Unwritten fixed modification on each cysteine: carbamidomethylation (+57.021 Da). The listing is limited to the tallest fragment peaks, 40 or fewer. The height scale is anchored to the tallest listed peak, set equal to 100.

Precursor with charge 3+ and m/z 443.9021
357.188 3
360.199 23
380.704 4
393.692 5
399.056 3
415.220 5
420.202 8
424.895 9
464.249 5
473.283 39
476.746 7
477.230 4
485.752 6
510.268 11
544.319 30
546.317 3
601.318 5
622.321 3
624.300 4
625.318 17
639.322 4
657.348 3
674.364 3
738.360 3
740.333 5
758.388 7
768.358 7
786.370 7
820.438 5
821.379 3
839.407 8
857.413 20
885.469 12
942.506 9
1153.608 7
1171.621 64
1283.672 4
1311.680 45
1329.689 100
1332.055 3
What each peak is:
y3+ +ANR 360.199
y4+ +L 473.283
y5+ +A 544.319
y7+ +FE 820.438
y9+ +K[+86.0368]H 1171.621
y10+++ +T 424.895
b4+ 510.268
b6+ +FE 786.370
b6++ 393.692
b7+ +A 857.413
b8++ +L 485.752
y9-H2O+ 1153.608
b5-H2O+ 639.322
b6-H2O+ 768.358
b7-H2O+ 839.407
b7-H2O++ 420.202
b8-H2O++ 476.746
a6+ 758.388
precursor+ 1329.689
Possible sequences:
1. GTK[+86.0368]HFEALANR (85%)
Molecular formula: C58H92N18O18
Calculated mass: 1328.6837 Da
Mass error: +0.6 ppm
Bonds covered: 6 of 10
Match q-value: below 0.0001
Residues whose order the peaks leave open: K3-H4, F5-E6, A9-R11

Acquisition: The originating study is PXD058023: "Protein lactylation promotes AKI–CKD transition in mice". Species sampled: Mus musculus. Conditions of this sample: material: kidney. The peptides result from digestion with trypsin. MS instrument: timsTOF Pro. The software merged each recognised isotope cluster into one peak at charge 1.